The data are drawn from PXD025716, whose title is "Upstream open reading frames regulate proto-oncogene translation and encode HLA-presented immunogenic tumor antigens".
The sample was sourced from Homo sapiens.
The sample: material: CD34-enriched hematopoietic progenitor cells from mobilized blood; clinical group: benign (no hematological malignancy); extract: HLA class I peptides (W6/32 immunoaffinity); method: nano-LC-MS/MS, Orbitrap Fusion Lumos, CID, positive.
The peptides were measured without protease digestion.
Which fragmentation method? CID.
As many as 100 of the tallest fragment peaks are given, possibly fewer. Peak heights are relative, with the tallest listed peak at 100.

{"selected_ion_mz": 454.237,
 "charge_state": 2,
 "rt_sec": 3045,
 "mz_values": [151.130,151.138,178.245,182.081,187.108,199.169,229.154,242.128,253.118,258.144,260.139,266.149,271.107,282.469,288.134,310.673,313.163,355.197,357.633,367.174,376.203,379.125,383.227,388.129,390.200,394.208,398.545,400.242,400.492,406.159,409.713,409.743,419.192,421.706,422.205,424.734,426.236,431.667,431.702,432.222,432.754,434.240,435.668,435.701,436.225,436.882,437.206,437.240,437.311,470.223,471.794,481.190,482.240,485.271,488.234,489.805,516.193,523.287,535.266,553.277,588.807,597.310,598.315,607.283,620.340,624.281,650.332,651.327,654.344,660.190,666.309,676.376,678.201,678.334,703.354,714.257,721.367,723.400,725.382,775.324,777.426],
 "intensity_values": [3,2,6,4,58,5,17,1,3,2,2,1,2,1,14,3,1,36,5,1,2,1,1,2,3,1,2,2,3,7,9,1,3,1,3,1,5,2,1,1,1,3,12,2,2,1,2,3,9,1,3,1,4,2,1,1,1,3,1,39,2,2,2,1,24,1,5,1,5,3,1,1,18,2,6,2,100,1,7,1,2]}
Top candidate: WTPPAPAPA, probability 0.99
Chemical formula: C44H62N10O11
Explained intensity: 61%
Bond coverage: 6 of 8
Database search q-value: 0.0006
Source protein: Reticulon-4 (RTN4, Q9NQC3)
What each peak is: 187.108 -> y2 | 258.144 -> y3 | 260.139 -> a2 | 266.149 -> internal-PPA | 288.134 -> b2 | 355.197 -> y4 | 367.174 -> b3-H2O | 426.236 -> y5 | 434.240 -> internal-PPAPA | 482.240 -> b4 | 523.287 -> y6 | 535.266 -> b5-H2O | 553.277 -> b5 | 620.340 -> y7 | 650.332 -> b6 | 703.354 -> b7-H2O | 721.367 -> b7